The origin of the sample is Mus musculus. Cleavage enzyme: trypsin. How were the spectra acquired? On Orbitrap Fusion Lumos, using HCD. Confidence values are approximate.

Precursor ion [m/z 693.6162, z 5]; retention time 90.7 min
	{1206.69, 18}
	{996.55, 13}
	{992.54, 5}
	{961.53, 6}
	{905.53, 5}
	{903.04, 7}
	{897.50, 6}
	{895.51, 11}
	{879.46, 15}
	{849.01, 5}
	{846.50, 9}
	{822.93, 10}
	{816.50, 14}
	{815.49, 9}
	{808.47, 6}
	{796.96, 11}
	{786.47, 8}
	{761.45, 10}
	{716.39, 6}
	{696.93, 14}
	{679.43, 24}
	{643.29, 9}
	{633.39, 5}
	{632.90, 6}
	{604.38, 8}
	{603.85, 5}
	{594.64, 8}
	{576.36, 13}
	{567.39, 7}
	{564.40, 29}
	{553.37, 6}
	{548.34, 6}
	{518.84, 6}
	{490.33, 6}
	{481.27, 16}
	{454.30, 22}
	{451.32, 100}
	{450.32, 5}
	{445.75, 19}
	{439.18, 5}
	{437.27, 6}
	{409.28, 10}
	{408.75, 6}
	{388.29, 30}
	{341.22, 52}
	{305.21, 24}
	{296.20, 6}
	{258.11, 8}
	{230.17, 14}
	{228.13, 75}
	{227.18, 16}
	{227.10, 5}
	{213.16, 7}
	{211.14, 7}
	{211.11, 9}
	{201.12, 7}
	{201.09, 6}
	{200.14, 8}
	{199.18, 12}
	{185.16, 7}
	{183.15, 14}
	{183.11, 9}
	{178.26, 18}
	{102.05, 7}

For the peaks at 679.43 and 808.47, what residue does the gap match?
It works out to 129.04, which fits glutamate (E) (residue mass 129.04).

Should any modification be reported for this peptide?
Affirmative: a TMTpro tag on K13, a TMTpro tag on K16 and a TMTpro tag on K24.

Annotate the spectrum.
102.05 Imm-E, 183.15 PI-CO internal, 185.16 IV-CO internal, 199.18 II-CO internal, 200.14 a2+, 201.09 AE internal, 211.11 b2-NH3+, 211.14 PI internal, 213.16 IV internal, 227.18 II internal, 228.13 b2+, 258.11 AEG internal, 305.21 tag ion, 341.22 b3+, 437.27 b4-NH3+, 451.32 y1+, 454.30 b4+, 490.33 GK(tmtpro) internal, 548.34 DK(tmtpro) internal, 564.40 y2+, 567.39 b5+, 603.85 y8++, 604.38 K(tmtpro)NG internal, 643.29 PITSED internal, 679.43 y3+, 786.47 y13+++, 808.47 y4+, 895.51 y5+, 905.53 y11++, 996.55 y6+, 1206.69 y8+

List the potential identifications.
1. LNIIIVAEGAIDK(tmtpro)NGK(tmtpro)PITSEDIK(tmtpro) - very strong

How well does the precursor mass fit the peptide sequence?
Calculated m/z: 693.6169; error: -1.1 ppm.

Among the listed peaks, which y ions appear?
y1, y2, y3, y4, y5, y6, y8, y11 and y13.

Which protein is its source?
ATP-dependent 6-phosphofructokinase, muscle type (Pfkm, P47857), residues 257 to 280.

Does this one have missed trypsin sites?
Yes, 1; the enzyme did not cut after K13.